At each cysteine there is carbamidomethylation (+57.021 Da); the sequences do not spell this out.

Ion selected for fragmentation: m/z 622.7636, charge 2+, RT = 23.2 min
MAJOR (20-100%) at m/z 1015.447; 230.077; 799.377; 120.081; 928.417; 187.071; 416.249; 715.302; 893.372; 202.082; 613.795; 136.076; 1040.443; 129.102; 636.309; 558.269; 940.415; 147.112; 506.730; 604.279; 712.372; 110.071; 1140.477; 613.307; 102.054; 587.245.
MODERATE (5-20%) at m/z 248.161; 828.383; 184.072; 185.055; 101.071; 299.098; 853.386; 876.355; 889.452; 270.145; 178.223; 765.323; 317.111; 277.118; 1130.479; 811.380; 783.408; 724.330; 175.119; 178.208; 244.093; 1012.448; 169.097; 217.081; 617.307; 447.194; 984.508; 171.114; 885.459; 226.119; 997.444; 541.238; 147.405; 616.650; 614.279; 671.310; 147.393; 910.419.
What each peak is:
ion	m/z
y5	636.309
y6 +Y	799.377
y7 +E	928.417
y8 +S	1015.447
y9 +D	1130.479
b2 +ND	230.077
b3 +S	317.111
b6 +EYR	765.323
b7 +Q	893.372
b7^2+	447.194
b8 +F	1040.443
y2-H2O	187.071
y7-H2O	910.419
y8-H2O	997.444
b3-H2O	299.098
b7-NH3	876.355
a2	202.082
a8	1012.448
int SE	217.081
int FE	277.118
Imm-Q	101.071
Imm-E	102.054
Imm-F	120.081
Imm-Y	136.076
Rank 1: NDSEYRQFEG
Confidence in the match: 0.99
Lower-ranked matches: nothing close
Modified residues: none
Molecular formula: C52H73N15O21
Theoretical neutral mass: 1243.5105 Da
Mass error: +1.7 ppm
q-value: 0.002
Observed mass: 1243.513 Da
Specificity: one end was not made by the enzyme

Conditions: Conditions of this sample: run type: standard; material: synthetic tryptic peptide pool. The spectra come from Orbitrap Fusion ETD, and fragmentation was by HCD. Source: synthetic peptides.